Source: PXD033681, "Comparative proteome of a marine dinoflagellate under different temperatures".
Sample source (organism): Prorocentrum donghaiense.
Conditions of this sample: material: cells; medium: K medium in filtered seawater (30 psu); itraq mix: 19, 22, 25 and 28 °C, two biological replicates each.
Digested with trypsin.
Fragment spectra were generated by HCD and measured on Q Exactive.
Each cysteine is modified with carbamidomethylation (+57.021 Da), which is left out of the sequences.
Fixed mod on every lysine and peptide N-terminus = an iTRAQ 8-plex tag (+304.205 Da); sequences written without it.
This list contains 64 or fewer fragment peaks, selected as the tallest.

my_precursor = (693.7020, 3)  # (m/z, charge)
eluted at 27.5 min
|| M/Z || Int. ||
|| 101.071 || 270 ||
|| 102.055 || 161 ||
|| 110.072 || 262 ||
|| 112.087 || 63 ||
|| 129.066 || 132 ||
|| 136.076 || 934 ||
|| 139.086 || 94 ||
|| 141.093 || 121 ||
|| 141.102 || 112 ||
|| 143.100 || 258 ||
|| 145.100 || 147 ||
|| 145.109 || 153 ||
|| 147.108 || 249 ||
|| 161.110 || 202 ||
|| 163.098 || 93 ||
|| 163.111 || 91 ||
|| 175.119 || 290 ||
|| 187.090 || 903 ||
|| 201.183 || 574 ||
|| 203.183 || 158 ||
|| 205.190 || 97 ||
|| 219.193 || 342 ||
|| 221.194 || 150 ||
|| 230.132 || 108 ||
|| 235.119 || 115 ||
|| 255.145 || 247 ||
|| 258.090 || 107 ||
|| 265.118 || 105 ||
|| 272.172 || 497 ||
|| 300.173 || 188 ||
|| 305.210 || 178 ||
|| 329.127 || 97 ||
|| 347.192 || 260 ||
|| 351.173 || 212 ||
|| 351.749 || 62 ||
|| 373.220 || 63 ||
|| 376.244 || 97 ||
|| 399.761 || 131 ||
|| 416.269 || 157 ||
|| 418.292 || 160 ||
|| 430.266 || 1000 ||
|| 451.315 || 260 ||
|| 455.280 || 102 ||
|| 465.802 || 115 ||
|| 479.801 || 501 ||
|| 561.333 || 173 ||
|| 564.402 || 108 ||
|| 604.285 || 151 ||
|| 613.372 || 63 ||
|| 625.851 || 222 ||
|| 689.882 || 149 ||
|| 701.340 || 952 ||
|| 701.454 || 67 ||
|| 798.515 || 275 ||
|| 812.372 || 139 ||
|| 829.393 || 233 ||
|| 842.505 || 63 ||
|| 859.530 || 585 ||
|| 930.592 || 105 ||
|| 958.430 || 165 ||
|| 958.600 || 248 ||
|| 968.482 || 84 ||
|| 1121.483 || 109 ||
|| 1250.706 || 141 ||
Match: RGVLEVYEQPCATPR (confidence 0.99)
Chemical formula: C83[13C]7H147N26[15N]O27S | Mass error: -2.1 ppm | Share of listed intensity explained: 54% | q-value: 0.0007 | Measured neutral mass: 2078.084 Da
Peak annotations: imm(Q) (101.071), imm(E) (102.055), imm(R-NH3) (112.087), imm(Y) (136.076), y1+ (175.119), y2-NH3+ (255.145), int PC (258.090), y2+ (272.172), cleaved tag (305.210), int PCA (329.127), y6++ (351.173), y3+ (373.220), b5++ (430.266), b6++ (479.801), b7++ (561.333), y5+ (604.285), b8++ (625.851), b9++ (689.882), y6+ (701.340), y7-NH3+ (812.372), y7+ (829.393), b5-NH3+ (842.505), b5+ (859.530), y8+ (958.430), b6+ (958.600), y9+ (1121.483), b8+ (1250.706)